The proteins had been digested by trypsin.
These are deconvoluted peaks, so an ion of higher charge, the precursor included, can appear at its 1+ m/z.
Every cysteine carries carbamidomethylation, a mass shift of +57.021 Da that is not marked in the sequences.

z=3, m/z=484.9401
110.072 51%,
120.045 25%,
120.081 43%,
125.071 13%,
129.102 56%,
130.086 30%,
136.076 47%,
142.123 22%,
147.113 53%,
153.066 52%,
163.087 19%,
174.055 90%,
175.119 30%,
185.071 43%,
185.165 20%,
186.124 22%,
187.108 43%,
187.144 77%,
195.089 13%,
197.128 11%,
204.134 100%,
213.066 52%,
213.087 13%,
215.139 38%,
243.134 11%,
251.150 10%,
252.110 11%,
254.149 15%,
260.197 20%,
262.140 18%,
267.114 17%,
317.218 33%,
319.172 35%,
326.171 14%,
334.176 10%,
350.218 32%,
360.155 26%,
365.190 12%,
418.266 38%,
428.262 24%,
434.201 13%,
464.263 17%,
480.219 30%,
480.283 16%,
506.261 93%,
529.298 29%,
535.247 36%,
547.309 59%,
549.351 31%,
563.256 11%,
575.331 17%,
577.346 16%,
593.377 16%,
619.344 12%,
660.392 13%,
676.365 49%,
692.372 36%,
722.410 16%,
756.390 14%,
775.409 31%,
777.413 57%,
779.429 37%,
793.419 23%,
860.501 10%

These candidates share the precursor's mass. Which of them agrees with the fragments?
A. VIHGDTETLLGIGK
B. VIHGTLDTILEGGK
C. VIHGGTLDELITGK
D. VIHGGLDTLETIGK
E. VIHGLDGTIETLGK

D, peptide VIHGGLDTLETIGK. How many b and y ions match? 4 for A, 3 for B, 8 for C, 11 for D and 9 for E.

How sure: firm
Fragment ions: 147.113 = y1; 204.134 = y2; 317.218 = y3; 418.266 = y4; 547.309 = y5; 660.392 = y6; 350.218 = b3; 464.263 = b5; 577.346 = b6; 692.372 = b7; 793.419 = b8; 129.102 = y1-H2O; 130.086 = y1-NH3; 186.124 = y2-H2O; 187.108 = y2-NH3; 529.298 = y5-H2O; 775.409 = b8-H2O; 185.165 = a2; 549.351 = a6; 252.110 = internal HGG; 110.072 = Imm-H